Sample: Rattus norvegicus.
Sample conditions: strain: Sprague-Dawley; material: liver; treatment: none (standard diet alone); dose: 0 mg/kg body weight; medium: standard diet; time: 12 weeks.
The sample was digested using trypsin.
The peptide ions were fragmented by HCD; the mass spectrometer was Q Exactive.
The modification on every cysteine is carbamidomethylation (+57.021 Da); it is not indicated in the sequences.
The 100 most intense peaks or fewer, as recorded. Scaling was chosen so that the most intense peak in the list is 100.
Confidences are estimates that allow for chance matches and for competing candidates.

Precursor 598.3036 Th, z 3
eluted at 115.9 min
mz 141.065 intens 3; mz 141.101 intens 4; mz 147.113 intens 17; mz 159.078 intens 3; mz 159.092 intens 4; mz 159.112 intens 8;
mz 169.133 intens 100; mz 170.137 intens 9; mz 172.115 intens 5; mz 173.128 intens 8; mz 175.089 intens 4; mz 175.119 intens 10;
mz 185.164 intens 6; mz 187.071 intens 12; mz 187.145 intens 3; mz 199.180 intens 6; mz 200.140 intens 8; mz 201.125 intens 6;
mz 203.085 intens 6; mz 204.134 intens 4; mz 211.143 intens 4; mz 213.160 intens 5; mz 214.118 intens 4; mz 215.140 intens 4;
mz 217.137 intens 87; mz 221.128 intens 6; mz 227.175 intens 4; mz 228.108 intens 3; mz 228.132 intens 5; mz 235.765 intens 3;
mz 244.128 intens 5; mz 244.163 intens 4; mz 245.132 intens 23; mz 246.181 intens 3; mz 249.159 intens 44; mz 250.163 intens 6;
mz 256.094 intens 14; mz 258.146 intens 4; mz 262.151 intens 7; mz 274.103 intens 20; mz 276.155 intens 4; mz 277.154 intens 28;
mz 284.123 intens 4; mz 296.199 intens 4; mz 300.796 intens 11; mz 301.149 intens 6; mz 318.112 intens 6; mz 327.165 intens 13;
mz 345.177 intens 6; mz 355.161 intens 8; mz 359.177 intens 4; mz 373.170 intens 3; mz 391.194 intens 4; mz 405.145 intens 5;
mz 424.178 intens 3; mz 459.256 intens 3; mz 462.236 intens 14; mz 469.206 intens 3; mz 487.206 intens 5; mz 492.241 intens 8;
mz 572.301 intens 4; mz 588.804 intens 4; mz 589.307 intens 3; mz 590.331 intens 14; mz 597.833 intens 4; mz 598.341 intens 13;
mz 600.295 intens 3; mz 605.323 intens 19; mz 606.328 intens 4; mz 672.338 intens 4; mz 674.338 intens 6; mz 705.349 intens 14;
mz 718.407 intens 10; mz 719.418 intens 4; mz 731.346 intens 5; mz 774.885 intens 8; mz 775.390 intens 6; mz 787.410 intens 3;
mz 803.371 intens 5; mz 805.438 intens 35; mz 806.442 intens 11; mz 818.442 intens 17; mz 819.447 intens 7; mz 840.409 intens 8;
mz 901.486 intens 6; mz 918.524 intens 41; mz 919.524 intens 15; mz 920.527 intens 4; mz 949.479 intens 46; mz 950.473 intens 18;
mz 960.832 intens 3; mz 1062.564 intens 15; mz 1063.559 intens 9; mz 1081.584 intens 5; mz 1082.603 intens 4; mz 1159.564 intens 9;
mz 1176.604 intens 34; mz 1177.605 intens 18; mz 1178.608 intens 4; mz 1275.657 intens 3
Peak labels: y1 147.11; y2 276.16; y3 462.24; y4 590.33; y5 705.35; y6 818.44; y7 949.48; y8 1062.56; y9 1176.60; y9++ 588.80; y10 1275.66; y13++ 774.89; y14++ 840.41; b2 245.13; b7 731.35; y2-H2O 258.15; y9-NH3 1159.56; a2 217.14; int. ADS-H2O 256.09; int. ADS 274.10; int. SVN 301.15; int. MAD 318.11; int. NIM 359.18; int. ADSV 373.17; int. MADS 405.15; immonium W 159.09; y9++ isotope 589.31; y13++ isotope 775.39; y6 isotope 819.45; y8 isotope 1063.56; y9 isotope 1177.61; y9 2nd isotope 1178.61
Sequence: IMADSVNIMLDKWEK (0.99)
Mods: none
Bond coverage: 12 of 14
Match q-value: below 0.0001
Probable second peptide in the scan: LYLSLLTESR (2+, m/z 597.84): y1 175.12; y2 262.15; b2 277.15; y3 391.19; y4 492.24; y5 605.32; y6 718.41; y7 805.44; y8 918.52; y9 1081.58